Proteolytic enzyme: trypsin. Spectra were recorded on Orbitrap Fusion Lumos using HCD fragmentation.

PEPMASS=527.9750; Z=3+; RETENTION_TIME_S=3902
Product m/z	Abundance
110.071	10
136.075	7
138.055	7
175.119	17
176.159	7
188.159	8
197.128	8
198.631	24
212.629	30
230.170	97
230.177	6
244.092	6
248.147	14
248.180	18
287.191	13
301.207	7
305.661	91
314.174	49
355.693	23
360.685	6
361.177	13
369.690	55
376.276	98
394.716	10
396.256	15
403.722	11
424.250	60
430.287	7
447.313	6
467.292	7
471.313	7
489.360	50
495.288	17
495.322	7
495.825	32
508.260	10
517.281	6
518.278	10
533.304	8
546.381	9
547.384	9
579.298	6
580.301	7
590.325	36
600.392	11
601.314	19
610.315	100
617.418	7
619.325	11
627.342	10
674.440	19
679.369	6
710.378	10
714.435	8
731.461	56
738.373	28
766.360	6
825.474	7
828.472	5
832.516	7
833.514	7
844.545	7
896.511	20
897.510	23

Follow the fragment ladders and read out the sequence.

Precursor m/z 527.9750 at 3+ works out to 1580.903 Da neutral mass.

For the y series, read from the C-terminus and start from water plus a proton (19.018):
y1 376.276: +357.258 = K(+229.16)
y2 489.360: +113.084 = L/I
y3 617.418: +128.058 = Q
y4 674.440: +57.022 = G
y5 731.461: +57.021 = G
y6 844.545: +113.084 = L/I
Last y ion to whole peptide (MH+): 737.37 = a gap that this step does not resolve

Reading the b ions from the N-terminus, with a proton (1.007) as the start:
b1 287.191: +286.184 = G with the terminal +229.16
b2 424.250: +137.059 = H
b3 495.288: +71.038 = A
b4 610.315: +115.027 = D
b5 738.373: +128.058 = Q

Match: (tmt)-GHADQLGGQLK(tmt), calculated mass 1580.904 Da. Note that the steps do not separate L from I.

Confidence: near certain
Peak labels: 376.276 = y1; 489.360 = y2; 617.418 = y3; 674.440 = y4; 731.461 = y5; 844.545 = y6; 287.191 = b1; 424.250 = b2; 212.629 = b2^2; 495.288 = b3; 248.147 = b3^2; 610.315 = b4; 305.661 = b4^2; 738.373 = b5; 369.690 = b5^2; 600.392 = y3-NH3; 714.435 = y5-NH3; 360.685 = b5-H2O^2; 361.177 = b5-NH3^2; 396.256 = a2; 467.292 = a3; 710.378 = a5; 244.092 = internal DQ; 110.071 = immonium H; 230.170 = tag ion